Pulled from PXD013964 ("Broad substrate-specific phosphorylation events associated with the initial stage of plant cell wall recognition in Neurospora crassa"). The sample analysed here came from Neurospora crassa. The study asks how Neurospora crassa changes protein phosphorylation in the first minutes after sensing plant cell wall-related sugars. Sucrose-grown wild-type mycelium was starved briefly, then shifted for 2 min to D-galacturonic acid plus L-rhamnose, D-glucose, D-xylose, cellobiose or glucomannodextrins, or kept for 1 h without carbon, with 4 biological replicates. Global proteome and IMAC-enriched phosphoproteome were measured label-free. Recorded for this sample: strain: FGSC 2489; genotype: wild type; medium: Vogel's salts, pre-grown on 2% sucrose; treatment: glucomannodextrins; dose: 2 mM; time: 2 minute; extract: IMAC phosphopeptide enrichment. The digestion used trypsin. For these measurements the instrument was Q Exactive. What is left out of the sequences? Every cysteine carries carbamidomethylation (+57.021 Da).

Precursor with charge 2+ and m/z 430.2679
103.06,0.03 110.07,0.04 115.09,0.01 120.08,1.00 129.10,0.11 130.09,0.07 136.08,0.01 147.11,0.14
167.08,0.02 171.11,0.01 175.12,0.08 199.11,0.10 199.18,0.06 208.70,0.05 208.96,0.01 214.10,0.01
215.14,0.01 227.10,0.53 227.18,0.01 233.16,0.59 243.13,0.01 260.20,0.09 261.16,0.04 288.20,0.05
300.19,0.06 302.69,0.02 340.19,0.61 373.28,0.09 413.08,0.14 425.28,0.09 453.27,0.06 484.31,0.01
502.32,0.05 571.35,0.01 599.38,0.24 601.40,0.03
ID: FIPELIK
Est. probability: 80%
Close rivals: FLPELLK [15%]
Ions assigned under the best match: 147.11: y1 +K | 260.20: y2 +I | 373.28: y3 +L | 502.32: y4 +E | 599.38: y5 +P | 300.19: y5 2+ | 261.16: b2 +FI | 129.10: y1-H2O | 130.09: y1-NH3 | 484.31: y4-H2O | 233.16: a2 | 199.11: internal PE-CO | 199.18: internal LI-CO | 215.14: internal EL-CO | 227.10: internal PE | 227.18: internal LI | 243.13: internal EL | 340.19: internal IPE | 453.27: internal IPEL | 120.08: Imm-F